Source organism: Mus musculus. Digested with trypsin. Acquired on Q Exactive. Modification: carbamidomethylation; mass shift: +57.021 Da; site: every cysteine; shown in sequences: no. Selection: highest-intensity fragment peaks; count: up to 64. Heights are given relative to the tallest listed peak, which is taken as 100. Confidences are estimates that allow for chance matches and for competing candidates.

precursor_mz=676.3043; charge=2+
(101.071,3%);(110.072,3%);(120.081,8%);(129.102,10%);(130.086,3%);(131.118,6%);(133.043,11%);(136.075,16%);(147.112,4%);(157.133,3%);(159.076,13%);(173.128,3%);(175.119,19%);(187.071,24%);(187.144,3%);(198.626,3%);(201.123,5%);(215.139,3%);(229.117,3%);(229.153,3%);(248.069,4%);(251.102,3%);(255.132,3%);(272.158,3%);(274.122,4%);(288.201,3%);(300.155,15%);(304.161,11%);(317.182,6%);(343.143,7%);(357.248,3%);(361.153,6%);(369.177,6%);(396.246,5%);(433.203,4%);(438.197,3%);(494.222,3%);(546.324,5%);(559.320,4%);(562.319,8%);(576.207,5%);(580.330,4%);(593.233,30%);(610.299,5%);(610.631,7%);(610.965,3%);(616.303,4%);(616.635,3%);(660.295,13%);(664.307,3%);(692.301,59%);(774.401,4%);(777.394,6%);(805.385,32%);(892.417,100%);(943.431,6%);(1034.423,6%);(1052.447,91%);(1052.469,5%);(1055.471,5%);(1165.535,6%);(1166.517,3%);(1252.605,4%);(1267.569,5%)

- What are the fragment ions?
  175.119 is y1 +R, 304.161 is y2 +E, 433.203 is y3 +E, 593.233 is y4 +C, 692.301 is y5 +V, 805.385 is y6 +I, 892.417 is y7 +S, 1052.447 is y8 +C, 1165.535 is y9 +L, 187.071 is b2 +DA, 300.155 is b3 +L, 660.295 is b6 +CSI, 576.207 is y4-NH3, 438.197 is y7-NH3++, 159.076 is a2, 272.158 is a3, 173.128 is int. SI-CO, 201.123 is int. SI, 248.069 is int. CS, 274.122 is int. LC, 343.143 is int. LCS-H2O, 361.153 is int. LCS, 133.043 is immonium C(cam)

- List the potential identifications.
  DALCSIVCEER 99%